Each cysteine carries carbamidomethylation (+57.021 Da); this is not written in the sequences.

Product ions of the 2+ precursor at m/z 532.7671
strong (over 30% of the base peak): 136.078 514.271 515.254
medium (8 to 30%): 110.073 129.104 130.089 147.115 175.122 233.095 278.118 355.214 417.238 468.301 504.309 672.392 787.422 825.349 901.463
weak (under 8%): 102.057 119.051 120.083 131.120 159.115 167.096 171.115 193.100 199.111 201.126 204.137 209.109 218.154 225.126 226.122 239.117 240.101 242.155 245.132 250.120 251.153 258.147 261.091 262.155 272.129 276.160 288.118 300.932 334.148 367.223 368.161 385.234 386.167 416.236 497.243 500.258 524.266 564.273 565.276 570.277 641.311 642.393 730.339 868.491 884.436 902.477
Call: YNDGFLHAK
Confidence: 99%
Modified residues: none; Monoisotopic mass: 1063.5087 Da; Precursor mass error: +10.3 ppm; Intensity explained: 48%; Backbone bonds with an ion: 7 of 8
Annotated peaks:
| m/z | ion |
|---|---|
| 136.078 | imm(Y) |
| 129.104 | y1-H2O |
| 787.422 | y7 |
| 147.115 | y1 |
| 110.073 | imm(H) |
| 468.301 | y4 |
| 901.463 | y8 |
| 355.214 | y3 |
| 672.392 | y6 |
| 278.118 | b2 |
| 130.089 | y1-NH3 |
| 218.154 | y2 |
| 120.083 | imm(F) |
| 261.091 | b2-NH3 |
| 884.436 | y8-NH3 |
| 209.109 | int HA |
| 201.126 | y2-NH3 |
| 251.153 | int LH |
| 250.120 | a2 |

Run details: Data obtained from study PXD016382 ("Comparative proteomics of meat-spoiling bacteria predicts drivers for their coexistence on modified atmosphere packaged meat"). The sample: material: bacterial cells; medium: meat simulation medium; time: exponential growth phase. The proteins had been digested by trypsin. Data were collected with HCD fragmentation on Q Exactive HF-X.